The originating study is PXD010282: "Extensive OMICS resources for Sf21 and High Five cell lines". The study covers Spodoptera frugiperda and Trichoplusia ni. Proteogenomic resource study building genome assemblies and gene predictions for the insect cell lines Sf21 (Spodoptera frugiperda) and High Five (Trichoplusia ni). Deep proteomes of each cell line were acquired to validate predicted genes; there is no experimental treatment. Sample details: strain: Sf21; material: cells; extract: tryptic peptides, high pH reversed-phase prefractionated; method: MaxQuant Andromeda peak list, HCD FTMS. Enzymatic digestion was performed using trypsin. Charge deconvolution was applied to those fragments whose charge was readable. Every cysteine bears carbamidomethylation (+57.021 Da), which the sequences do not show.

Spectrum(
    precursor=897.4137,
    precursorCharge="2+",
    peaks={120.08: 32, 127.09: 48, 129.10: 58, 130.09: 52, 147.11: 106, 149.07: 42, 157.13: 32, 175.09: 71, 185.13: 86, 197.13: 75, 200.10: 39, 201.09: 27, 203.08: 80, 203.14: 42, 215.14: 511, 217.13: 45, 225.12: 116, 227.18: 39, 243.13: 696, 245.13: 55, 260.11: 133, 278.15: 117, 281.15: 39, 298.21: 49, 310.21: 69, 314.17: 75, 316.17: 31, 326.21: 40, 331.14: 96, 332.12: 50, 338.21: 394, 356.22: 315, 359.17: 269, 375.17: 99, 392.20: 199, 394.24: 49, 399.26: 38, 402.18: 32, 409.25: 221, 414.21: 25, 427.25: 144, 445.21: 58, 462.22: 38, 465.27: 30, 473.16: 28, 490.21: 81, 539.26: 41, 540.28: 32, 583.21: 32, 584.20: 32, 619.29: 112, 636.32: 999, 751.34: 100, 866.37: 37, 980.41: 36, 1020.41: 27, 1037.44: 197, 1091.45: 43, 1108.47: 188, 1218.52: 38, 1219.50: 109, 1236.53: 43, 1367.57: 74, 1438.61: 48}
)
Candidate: ELLAMQAGNDDPFNMK
Estimated confidence: 99%
Mods: none; Chemical formula: C76H120N20O26S2; Error: +0.2 ppm; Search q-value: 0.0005; Protein: Cytochrome c oxidase subunit 5B, mitochondrial (LOC118277133, A0A2H1VHM4); Position in protein: 45-60; Protein's organism: Spodoptera frugiperda
Identified fragments: 147.11 is y1, 278.15 is y2, 392.20 is y3, 539.26 is y4, 636.32 is y5, 751.34 is y6, 866.37 is y7, 980.41 is y8, 1037.44 is y9, 1108.47 is y10, 1236.53 is y11, 1367.57 is y12, 1438.61 is y13, 243.13 is b2, 356.22 is b3, 427.25 is b4, 129.10 is y1-H2O, 130.09 is y1-NH3, 375.17 is y3-NH3, 619.29 is y5-NH3, 1020.41 is y9-NH3, 1091.45 is y10-NH3, 1218.52 is y11-H2O, 1219.50 is y11-NH3, 225.12 is b2-H2O, 338.21 is b3-H2O, 409.25 is b4-H2O, 540.28 is b5-H2O, 215.14 is a2, 399.26 is a4, 157.13 is int(LA-CO), 175.09 is int(AM-CO), 185.13 is int(LA), 200.10 is int(QA), 203.08 is int(AM), 217.13 is int(PF-CO), 227.18 is int(LL), 245.13 is int(PF), 260.11 is int(MQ), 298.21 is int(LLA), 316.17 is int(LAM), 331.14 is int(AMQ), 359.17 is int(PFN), 402.18 is int(AMQA), 490.21 is int(PFNM), 120.08 is F immonium